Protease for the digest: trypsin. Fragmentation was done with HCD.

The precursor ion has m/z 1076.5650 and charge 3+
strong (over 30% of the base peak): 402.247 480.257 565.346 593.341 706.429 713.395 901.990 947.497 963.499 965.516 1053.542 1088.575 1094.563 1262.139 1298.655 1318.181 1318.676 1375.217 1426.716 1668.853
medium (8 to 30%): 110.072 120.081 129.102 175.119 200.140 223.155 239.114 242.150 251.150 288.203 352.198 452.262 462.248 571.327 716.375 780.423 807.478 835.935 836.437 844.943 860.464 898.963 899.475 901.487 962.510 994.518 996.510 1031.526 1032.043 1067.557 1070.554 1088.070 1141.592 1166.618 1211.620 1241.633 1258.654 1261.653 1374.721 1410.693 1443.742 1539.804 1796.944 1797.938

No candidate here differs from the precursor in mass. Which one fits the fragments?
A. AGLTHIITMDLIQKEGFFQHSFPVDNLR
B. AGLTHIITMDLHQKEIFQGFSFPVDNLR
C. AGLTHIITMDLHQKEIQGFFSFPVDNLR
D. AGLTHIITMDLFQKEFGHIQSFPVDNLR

Answer: C

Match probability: 0.99
Assigned peaks:
110.072,imm. H
120.081,imm. F
175.119,y_1
223.155,internal-HI-CO
239.114,internal-TH
242.150,b_3
251.150,internal-HI
288.203,y_2
352.198,internal-LTH
402.247,y_3
452.262,a_5
462.248,b_5-H2O
480.257,b_5
565.346,a_6
593.341,b_6
706.429,b_7
713.395,y_6
716.375,b_13^2
780.423,b_14^2
807.478,b_8
835.935,b_15-H2O^2
836.437,b_15-NH3^2
844.943,b_15^2
860.464,y_7
898.963,y_15^2
901.487,b_16^2
901.990,b_16^2 isotope
947.497,y_8
965.516,b_17^2
1031.526,y_17^2
1053.542,b_10
1067.557,b_19^2
1070.554,p-H2O^3
1088.070,y_18^2
1088.575,y_18^2 isotope
1094.563,y_9
1166.618,b_11
1241.633,y_10
1298.655,y_11
1318.181,y_22^2
1318.676,y_22^2 isotope
1374.721,y_23^2
1375.217,y_23^2 isotope
1426.716,y_12
1539.804,y_13
1668.853,y_14
1796.944,y_15
1797.938,y_15 isotope